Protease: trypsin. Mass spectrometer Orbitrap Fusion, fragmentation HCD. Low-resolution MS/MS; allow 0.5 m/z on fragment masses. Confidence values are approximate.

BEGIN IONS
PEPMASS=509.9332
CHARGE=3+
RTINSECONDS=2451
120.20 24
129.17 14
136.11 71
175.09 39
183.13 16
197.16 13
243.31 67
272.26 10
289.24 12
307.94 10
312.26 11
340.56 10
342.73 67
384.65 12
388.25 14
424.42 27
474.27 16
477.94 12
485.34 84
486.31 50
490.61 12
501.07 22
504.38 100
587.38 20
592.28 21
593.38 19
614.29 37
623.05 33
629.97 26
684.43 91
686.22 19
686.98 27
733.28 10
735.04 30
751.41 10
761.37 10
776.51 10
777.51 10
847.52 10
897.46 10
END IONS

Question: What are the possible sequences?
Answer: RISEQFSAMFRR
Confidence: 99%

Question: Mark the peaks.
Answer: {"175.09": "y1", "384.65": "y6++", "629.97": "y10++", "686.22": "y11++", "614.29": "b5", "307.94": "b5++", "761.37": "b6", "592.28": "y4-NH3", "897.46": "y7-NH3", "129.17": "a1", "120.20": "F immonium"}

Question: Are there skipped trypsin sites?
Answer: 2, after R1 and R11.

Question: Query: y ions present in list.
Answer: y1, y6, y10 and y11.

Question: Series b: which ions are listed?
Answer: b5 and b6.

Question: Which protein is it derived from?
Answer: Tubulin beta-6 chain (TUBB6, Q9BUF5), residues 380 to 391.